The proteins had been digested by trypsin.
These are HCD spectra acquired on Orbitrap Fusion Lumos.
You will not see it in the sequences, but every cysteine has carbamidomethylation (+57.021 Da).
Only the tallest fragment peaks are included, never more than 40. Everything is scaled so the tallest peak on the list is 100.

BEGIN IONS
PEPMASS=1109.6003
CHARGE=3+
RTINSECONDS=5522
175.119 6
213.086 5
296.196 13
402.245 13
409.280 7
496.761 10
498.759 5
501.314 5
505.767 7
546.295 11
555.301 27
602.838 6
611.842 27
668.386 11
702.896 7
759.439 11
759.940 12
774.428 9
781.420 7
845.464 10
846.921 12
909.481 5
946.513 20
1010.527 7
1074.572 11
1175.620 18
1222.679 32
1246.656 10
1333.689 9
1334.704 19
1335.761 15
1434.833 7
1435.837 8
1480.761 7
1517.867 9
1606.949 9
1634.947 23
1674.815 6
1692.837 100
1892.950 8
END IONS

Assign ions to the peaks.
{"175.12": "y(1)", "402.25": "y(3)", "501.31": "y(4)", "774.43": "y(6)", "845.46": "y(7)", "946.51": "y(8)", "1074.57": "y(9)", "1175.62": "y(10)", "1246.66": "y(11)", "1333.69": "y(12)", "1480.76": "y(13)", "1692.84": "y(15)", "846.92": "y(15)²⁺", "1892.95": "y(17)", "781.42": "b(7)", "909.48": "b(8)", "1010.53": "b(9)", "505.77": "b(9)²⁺", "555.30": "b(10)²⁺", "1222.68": "b(11)", "611.84": "b(11)²⁺", "1335.76": "b(12)", "668.39": "b(12)²⁺", "1434.83": "b(13)", "1634.95": "b(15)", "1674.82": "y(15)-H2O", "496.76": "b(9)-H2O²⁺", "546.30": "b(10)-H2O²⁺", "602.84": "b(11)-H2O²⁺", "1517.87": "b(14)-H2O", "759.44": "b(14)-H2O²⁺", "1606.95": "a(15)", "213.09": "internal PD", "759.94": "b(14)-H2O²⁺ M+1", "1435.84": "b(13) M+1"}

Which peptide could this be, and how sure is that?
IIRGPEDQTVLLVTVPDFSATQTACLVNLR (high)

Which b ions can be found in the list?
b7, b8, b9, b10, b11, b12, b13 and b15.

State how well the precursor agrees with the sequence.
Calc. m/z 1109.5974, error +2.6 ppm.

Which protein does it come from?
DNA polymerase delta subunit 2 (POLD2, P49005), residues 414 to 443.

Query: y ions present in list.
y1, y3, y4, y6, y7, y8, y9, y10, y11, y12, y13, y15 and y17.